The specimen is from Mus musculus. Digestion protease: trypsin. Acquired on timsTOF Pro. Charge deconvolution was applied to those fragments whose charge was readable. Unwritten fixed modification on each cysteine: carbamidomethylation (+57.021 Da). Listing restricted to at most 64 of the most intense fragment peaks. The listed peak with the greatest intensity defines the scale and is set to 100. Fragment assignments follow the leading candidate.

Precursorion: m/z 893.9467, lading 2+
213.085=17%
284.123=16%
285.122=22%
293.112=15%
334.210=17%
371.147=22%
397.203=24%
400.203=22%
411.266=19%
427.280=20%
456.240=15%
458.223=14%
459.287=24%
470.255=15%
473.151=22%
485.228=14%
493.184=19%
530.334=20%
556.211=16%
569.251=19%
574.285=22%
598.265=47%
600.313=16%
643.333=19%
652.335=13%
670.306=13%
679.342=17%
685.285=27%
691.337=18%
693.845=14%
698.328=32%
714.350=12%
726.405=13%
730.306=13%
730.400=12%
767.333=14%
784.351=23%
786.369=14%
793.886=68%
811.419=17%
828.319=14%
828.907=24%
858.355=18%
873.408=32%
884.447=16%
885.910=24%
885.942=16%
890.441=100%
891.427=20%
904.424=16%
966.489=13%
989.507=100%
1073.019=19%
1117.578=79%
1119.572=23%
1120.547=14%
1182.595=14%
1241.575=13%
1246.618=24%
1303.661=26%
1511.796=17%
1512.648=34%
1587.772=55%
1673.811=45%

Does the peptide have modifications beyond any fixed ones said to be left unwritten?
Negative.

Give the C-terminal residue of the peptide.
Lysine, symbol K.

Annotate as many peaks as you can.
{"y4": 459.29, "y5": 530.33, "y7": 730.40, "y8": 890.44, "y9": 989.51, "y10": 1117.58, "y11": 1303.66, "y11++": 652.34, "y14++": 793.89, "y15": 1673.81, "y8-NH3": 873.41, "y11-H2O++": 643.33, "y12-NH3++": 679.34, "int. PDA": 284.12, "int. PDAWQ": 598.27}

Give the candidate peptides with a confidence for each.
- ISPDAWQVCAEALAQK | 99%